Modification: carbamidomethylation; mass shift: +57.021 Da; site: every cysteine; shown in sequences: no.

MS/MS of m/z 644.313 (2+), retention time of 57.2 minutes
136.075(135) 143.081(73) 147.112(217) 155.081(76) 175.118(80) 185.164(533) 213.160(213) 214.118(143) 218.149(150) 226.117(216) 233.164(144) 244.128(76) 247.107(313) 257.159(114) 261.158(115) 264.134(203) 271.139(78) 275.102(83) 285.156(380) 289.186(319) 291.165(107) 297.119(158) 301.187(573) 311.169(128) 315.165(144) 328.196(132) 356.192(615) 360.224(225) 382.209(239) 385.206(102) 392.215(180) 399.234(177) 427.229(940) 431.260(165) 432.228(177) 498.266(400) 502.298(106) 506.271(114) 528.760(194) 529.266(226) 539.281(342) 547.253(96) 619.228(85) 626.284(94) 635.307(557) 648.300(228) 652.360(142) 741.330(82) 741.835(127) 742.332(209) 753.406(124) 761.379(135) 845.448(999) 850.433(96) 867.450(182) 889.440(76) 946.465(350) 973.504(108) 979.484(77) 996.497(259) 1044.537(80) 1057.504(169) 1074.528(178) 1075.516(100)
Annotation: 635.31 -> parent-H2O++; 539.28 -> y5; 996.50 -> y9; 147.11 -> y1; 264.13 -> a2; 867.45 -> y8; 392.22 -> y4; 652.36 -> y6; 136.08 -> imm. Y; 753.41 -> y7; 291.17 -> y3; 850.43 -> y8-NH3; 619.23 -> b5-NH3; 275.10 -> b2-NH3; 979.48 -> y9-NH3
Top hit: QYENTIFTGSK
Assignment confidence: 0.99
Could also be: nothing close
Mods: none; Share of listed intensity explained: 20%; Cleavages seen: 8 of 10; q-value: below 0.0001; Measured neutral mass: 1286.611 Da; Order not shown by the fragments: Q1-Y2, G9-S10
Further peaks fit a co-eluting peptide: LVQGQLTDMPGK, charge 2, m/z 643.84; its peaks: 213.16 -> b2; 301.19 -> y3; 432.23 -> y4; 547.25 -> y5; 648.30 -> y6; 761.38 -> y7; 889.44 -> y8; 946.47 -> y9; 1074.53 -> y10

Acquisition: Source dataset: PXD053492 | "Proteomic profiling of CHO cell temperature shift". The sample comes from Cricetulus griseus. Conditions of this sample: strain: CHO-K1 (monoclonal antibody producing); material: cells; medium: SFM-II; treatment: 37 °C (no shift). The sample was digested using trypsin. Instrument: Orbitrap Eclipse (fragmentation by HCD).